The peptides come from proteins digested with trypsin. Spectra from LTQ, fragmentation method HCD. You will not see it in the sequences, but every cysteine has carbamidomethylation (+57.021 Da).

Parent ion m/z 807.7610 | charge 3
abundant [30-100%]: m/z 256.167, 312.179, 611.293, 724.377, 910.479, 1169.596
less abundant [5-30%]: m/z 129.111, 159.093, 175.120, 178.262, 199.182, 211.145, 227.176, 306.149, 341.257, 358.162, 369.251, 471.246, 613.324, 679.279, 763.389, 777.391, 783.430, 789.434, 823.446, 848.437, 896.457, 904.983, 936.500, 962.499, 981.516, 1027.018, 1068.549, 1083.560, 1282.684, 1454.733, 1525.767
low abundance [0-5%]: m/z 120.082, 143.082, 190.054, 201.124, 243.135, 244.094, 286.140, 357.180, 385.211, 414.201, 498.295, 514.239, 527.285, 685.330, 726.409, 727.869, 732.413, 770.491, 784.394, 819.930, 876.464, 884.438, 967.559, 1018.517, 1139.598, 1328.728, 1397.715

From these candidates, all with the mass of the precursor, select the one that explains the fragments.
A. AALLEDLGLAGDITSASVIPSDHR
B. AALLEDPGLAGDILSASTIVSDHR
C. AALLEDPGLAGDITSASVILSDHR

A, peptide AALLEDLGLAGDITSASVIPSDHR. How many b and y ions does each candidate match? 32 for A, 12 for B and 12 for C.

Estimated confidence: high
Assigned peaks:
143.08,b2
175.12,y1
199.18,int(LL-CO)
211.15,int(IP)
227.18,int(LL)
243.14,int(LE)
244.09,int(AGD)
256.17,b3
286.14,int(DLG)
306.15,y5^2
312.18,y2
341.26,a4
357.18,int(LAGD)
358.16,int(LED)
369.25,b4
471.25,int(LLED)
498.30,b5
514.24,y4
611.29,y5
613.32,b6
724.38,y6
726.41,b7
727.87,y14^2
763.39,y15^2
783.43,b8
819.93,y16^2
823.45,y7
848.44,y17^2
904.98,y18^2
910.48,y8
962.50,y19^2
967.56,b10
981.52,y9
1027.02,y20^2
1068.55,y10
1083.56,y21^2
1139.60,b12
1169.60,y11
1282.68,y12
1397.72,y13
1454.73,y14
1525.77,y15